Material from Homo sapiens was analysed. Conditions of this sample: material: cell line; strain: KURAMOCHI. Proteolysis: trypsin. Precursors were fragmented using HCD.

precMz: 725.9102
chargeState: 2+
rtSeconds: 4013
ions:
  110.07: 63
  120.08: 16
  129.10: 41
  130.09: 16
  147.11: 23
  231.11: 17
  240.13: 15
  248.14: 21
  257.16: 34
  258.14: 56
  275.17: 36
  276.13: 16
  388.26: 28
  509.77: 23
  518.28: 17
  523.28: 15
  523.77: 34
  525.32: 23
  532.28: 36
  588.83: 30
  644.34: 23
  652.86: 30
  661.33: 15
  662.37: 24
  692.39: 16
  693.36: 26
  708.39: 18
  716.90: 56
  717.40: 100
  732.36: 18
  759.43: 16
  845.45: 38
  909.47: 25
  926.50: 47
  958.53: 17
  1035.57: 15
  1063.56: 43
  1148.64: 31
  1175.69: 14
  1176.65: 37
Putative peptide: QFLFRPHHIQK [0.99]
Formula: C69H103N21O14; Monoisotopic mass: 1449.7993 Da; Matched intensity: 84%; Order not shown by the fragments: Q1-F2, L3-R5
Matched peaks:
| m/z | ion |
|---|---|
| 110.07 | imm H |
| 120.08 | imm F |
| 129.10 | y(1)-H2O |
| 130.09 | y(1)-NH3 |
| 147.11 | y(1) |
| 248.14 | a(2) |
| 257.16 | y(2)-H2O |
| 258.14 | y(2)-NH3 |
| 275.17 | y(2) |
| 276.13 | b(2) |
| 388.26 | y(3) |
| 518.28 | b(4)-H2O |
| 523.28 | b(8)-H2O^2 |
| 523.77 | b(8)-NH3^2 |
| 525.32 | y(4) |
| 532.28 | b(8)^2 |
| 588.83 | b(9)^2 |
| 644.34 | b(10)-NH3^2 |
| 652.86 | b(10)^2 |
| 662.37 | y(5) |
| 692.39 | b(5) |
| 716.90 | prec-H2O^2 |
| 717.40 | prec-NH3^2 |
| 759.43 | y(6) |
| 909.47 | b(7)-NH3 |
| 926.50 | b(7) |
| 1035.57 | a(8) |
| 1063.56 | b(8) |
| 1148.64 | a(9) |
| 1175.69 | y(9) |
| 1176.65 | b(9) |